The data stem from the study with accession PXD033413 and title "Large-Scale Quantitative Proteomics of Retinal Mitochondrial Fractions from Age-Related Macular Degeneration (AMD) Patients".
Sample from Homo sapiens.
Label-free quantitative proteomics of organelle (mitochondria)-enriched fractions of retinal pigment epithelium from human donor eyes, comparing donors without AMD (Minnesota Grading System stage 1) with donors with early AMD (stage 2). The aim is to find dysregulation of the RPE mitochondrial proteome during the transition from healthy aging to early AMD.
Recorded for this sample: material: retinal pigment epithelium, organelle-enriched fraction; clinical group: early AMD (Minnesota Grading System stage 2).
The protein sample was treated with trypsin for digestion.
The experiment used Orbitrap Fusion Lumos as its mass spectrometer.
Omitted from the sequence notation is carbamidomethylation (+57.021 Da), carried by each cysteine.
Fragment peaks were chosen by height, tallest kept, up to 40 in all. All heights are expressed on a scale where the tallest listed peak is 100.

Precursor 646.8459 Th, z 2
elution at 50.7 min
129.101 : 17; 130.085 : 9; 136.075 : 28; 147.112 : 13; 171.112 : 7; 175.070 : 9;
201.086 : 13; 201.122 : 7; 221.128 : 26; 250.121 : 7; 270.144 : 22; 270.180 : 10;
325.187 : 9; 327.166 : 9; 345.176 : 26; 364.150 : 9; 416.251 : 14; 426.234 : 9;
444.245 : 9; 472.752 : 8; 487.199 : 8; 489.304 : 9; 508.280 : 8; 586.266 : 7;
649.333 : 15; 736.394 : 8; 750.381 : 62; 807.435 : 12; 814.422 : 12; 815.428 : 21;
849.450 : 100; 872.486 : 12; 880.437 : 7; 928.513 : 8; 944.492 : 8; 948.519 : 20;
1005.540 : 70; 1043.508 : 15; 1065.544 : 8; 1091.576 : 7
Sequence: SSLGVVTCGSVVK
Posterior probability: 0.99
Modifications: only the fixed ones | Elemental formula: C54H97N15O19S | Matched intensity: 65% | Cleavages seen: 8 of 12 | Residues whose order the peaks leave open: G9-V12
Annotation: {"y8": 849.450, "y10": 1005.540, "y7": 750.381, "b4": 345.176, "b3-H2O": 270.144, "y9": 948.519, "y1-H2O": 129.101, "y6": 649.333, "a5": 416.251, "y1": 147.112, "internal-LGV": 270.180, "b2": 175.070, "b4-H2O": 327.166, "y1-NH3": 130.085, "b5-H2O": 426.234, "b5": 444.245, "y5": 489.304, "internal-LG": 171.112, "internal-SL": 201.122}